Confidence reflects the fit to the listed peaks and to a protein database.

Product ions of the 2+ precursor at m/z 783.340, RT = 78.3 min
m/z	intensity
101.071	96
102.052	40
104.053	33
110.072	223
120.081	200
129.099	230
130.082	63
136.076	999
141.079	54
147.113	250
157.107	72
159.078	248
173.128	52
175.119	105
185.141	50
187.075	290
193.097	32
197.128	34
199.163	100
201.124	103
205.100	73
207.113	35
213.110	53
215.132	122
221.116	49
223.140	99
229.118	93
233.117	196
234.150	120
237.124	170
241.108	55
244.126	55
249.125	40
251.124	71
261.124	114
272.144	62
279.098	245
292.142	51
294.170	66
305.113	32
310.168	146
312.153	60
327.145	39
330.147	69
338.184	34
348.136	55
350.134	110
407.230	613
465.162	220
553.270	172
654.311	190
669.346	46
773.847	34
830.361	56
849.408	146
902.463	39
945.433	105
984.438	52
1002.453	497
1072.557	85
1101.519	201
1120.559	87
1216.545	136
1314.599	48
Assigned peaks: imm. Q at 101.071, imm. F at 120.081, imm. Y at 136.076, y1 at 147.113, a2 at 159.078, b2 at 187.075, internal-TF at 249.125, internal-YD at 279.098, b3 at 350.134, b4 at 465.162, y5 at 553.270, y6 at 654.311, y8 at 945.433, y9-H2O at 984.438, y9 at 1002.453, y10 at 1101.519, y11 at 1216.545
Rank 1: DAYDVGYQTFGDSK
Estimated probability: 99%
Competing matches: none
Modifications: none; Formula: C69H96N16O26; Theoretical neutral mass: 1564.6682 Da; Backbone bonds with an ion: 8 of 13; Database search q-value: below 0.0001; From protein: DBIRD complex subunit ZNF326 (ZNF326, Q5ZJ02); Position in protein: 305-318; Residues whose order the peaks leave open: D1-A2, Y7-Q8, F10-S13

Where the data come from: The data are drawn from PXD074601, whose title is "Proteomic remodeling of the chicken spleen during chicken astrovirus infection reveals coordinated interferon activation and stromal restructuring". Species: Gallus gallus. Recorded for this sample: strain: specific-pathogen-free White Leghorn; material: spleen; time: 4 days post-infection. The proteins had been digested by trypsin. Analysis was carried out on Q Exactive.